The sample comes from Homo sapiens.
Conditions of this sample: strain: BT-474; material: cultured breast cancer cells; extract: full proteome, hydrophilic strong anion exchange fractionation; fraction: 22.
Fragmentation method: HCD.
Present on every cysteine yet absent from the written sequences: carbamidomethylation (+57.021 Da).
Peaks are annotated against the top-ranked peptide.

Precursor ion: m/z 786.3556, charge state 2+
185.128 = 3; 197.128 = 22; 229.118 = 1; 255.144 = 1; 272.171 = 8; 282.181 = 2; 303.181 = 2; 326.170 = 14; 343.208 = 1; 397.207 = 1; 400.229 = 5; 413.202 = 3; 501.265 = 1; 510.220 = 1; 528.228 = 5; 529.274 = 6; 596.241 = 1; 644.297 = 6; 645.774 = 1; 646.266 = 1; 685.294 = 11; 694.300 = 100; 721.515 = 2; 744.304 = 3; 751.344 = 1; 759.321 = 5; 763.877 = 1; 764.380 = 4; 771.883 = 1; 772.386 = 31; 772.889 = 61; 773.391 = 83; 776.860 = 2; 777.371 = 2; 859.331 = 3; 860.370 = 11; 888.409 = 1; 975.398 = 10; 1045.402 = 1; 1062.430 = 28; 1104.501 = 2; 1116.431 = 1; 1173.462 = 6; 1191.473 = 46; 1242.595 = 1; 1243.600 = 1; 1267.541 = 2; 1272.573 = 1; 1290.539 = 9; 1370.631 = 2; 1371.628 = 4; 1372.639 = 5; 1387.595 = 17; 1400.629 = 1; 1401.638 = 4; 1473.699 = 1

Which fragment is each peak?
mz,ion
185.128,b2
197.128,internal PV
229.118,internal VE
255.144,y2-NH3
272.171,y2
282.181,b3
326.170,internal PVE
343.208,y3
400.229,y4
413.202,internal PVES
528.228,internal PVESD
529.274,y5
596.241,y11²⁺
644.297,y6
645.774,y12²⁺
685.294,y13-H2O²⁺
694.300,y13²⁺
759.321,y7
860.370,y8
975.398,y9
1045.402,y10-NH3
1062.430,y10
1173.462,y11-H2O
1191.473,y11
1290.539,y12
1387.595,y13

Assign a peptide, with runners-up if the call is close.
1. AIPVESDTDDEGAPR (confidence 0.90)

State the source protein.
60S ribosomal export protein NMD3 (NMD3, Q96D46), residues 463 to 477.

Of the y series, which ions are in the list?
y2, y3, y4, y5, y6, y7, y8, y9, y10, y11, y12 and y13.

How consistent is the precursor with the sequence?
A theoretical m/z of 786.3628 puts the error at -9.2 ppm.

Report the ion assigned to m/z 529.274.
The m/z 529.274 peak is y5, meaning the last 5 residues (EGAPR), charge 1+.